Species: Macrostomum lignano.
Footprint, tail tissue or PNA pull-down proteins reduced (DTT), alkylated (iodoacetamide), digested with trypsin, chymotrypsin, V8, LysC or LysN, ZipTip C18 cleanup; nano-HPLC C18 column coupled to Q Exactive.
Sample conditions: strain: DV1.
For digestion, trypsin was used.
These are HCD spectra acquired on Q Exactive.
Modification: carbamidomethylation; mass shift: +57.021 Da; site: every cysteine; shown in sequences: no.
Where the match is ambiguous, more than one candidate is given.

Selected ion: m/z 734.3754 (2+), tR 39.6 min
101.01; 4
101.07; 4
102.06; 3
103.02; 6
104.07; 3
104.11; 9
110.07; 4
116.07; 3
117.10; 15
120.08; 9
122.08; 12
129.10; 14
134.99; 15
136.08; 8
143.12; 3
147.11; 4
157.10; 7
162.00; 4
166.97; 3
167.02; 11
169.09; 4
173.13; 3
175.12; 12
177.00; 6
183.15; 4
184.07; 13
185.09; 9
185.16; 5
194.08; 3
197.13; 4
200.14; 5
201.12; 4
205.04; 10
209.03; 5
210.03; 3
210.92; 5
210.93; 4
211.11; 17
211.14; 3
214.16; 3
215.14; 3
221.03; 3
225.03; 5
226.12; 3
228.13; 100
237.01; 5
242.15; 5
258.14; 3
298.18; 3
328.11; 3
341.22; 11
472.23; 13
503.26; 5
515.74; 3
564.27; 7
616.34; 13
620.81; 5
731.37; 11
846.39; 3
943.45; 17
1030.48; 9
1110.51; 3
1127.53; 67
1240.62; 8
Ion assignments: 228.13 = b2; 1127.53 = y10; 943.45 = y8; 211.11 = b2-NH3; 616.34 = y5; 472.23 = y8^2; 175.12 = y1; 341.22 = b3; 731.37 = y6; 185.09 = internal PS; 1030.48 = y9; 1240.62 = y11; 564.27 = y10^2; 157.10 = internal PS-CO; 503.26 = y4; 620.81 = y11^2; 242.15 = internal QL; 200.14 = a2; 183.15 = internal LP-CO; 101.07 = imm Q; 211.14 = internal LP; 515.74 = y9^2; 328.11 = internal PDD; 298.18 = internal LPS; 1110.51 = y10-NH3; 214.16 = internal QL-CO; 846.39 = y7; 102.06 = imm E
Potential peptides:
#1 VQLPSPDDIAQER: 0.99
Molecular formula: C62H102N18O23 | Calculated monoisotopic mass: 1466.7365 Da | Precursor mass error: -0.2 ppm | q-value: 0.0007 | Protein match: Thymosin beta (BOX15_Mlig018236g1, A0A267EH22) | Protein positions: 64-76 | Neutral mass: 1466.736 Da | Residues whose order the peaks leave open: V1-Q2, A10-E12